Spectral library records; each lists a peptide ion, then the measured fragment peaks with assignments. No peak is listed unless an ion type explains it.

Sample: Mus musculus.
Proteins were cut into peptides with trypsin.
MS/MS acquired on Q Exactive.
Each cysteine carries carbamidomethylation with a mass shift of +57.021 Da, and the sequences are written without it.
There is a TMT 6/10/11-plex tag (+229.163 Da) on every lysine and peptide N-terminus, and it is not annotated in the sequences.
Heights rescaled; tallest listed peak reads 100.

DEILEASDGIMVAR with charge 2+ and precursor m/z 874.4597
(646.371 100)(y6) (474.240 47)(b2) (587.325 37)(b3) (1102.547 34)(b8)
(175.119 31)(y1) (829.452 30)(b5) (345.196 28)(b1) (1161.594 24)(y11)
(700.408 23)(b4) (919.467 23)(y9) (230.170 21)(whole tag) (1159.568 20)(b9)
(446.245 16)(a2) (1048.509 15)(y10) (900.484 13)(b6) (1274.674 13)(y12)
(865.456 12)(p-H2O(2+)) (1272.649 12)(b10) (559.331 10)(a3) (848.427 8)(y8)
(229.130 6)(y2-NH3) (246.157 6)(y2) (476.268 5)(y4) (761.393 5)(y7)
(158.092 5)(y1-NH3) (328.198 4)(y3-NH3) (302.153 4)(internal GIM)
Confidence: almost certain, 99%

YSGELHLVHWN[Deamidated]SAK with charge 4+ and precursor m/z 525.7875
(110.072 100)(imm(H)) (534.346 64)(y3) (159.092 53)(imm(W)) (649.374 45)(y4)
(458.740 39)(b6(2+)) (230.170 37)(whole tag) (666.328 37)(b4) (376.276 34)(y1)
(779.413 33)(b5) (515.282 24)(b7(2+)) (447.314 23)(y2) (564.815 15)(b8(2+))
(522.935 12)(b11(3+)) (633.342 10)(b9(2+)) (136.076 9)(imm(Y)) (1128.624 9)(b8)
(1029.557 8)(b7) (251.151 8)(internal LH) (638.331 8)(a4)
Confidence: almost certain, 98%

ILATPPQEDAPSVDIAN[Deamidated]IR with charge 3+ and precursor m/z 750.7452
(288.203 100)(y2) (628.423 90)(b4) (985.533 44)(y9) (527.376 36)(b3)
(567.241 30)(internal PPQED) (610.412 26)(b4-H2O) (175.119 18)(y1) (456.339 17)(b2)
(230.171 17)(whole tag) (343.255 14)(b1) (323.172 13)(internal PPQ) (638.278 11)(internal PPQEDA)
(403.231 9)(y3) (888.477 9)(y8) (702.382 9)(y6) (452.215 8)(internal PPQE)
(493.270 8)(y9(2+)) (1056.563 7)(y10) (600.426 7)(a4) (399.187 7)(internal PSVD)
(801.450 7)(y7) (474.268 6)(y4) (226.119 6)(internal PQ) (470.187 6)(internal PQED)
(185.093 6)(internal PS)
Confidence: almost certain, 99%

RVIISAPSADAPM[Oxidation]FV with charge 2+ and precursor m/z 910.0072
(1239.727 100)(b10) (620.366 87)(b10(2+)) (245.096 64)(internal PM[Oxidation]) (509.243 52)(y4)
(1310.764 46)(b11) (878.004 45)(p-CH4SO(2+)) (655.886 40)(b11(2+)) (445.245 26)(y4-CH4SO)
(869.583 23)(b6) (230.171 21)(whole tag) (120.081 20)(imm(F)) (777.929 19)(b13(2+))
(392.164 18)(internal PM[Oxidation]F) (704.412 16)(b12(2+)) (841.584 13)(a6) (265.155 10)(y2)
(711.510 10)(b4) (580.279 8)(y5) (798.546 7)(b5) (412.192 7)(y3)
(371.156 7)(internal PSAD) (386.272 7)(b1) (598.430 6)(b3) (901.495 6)(p-NH3(2+))
(516.282 6)(y5-CH4SO)
Confidence: almost certain, 98%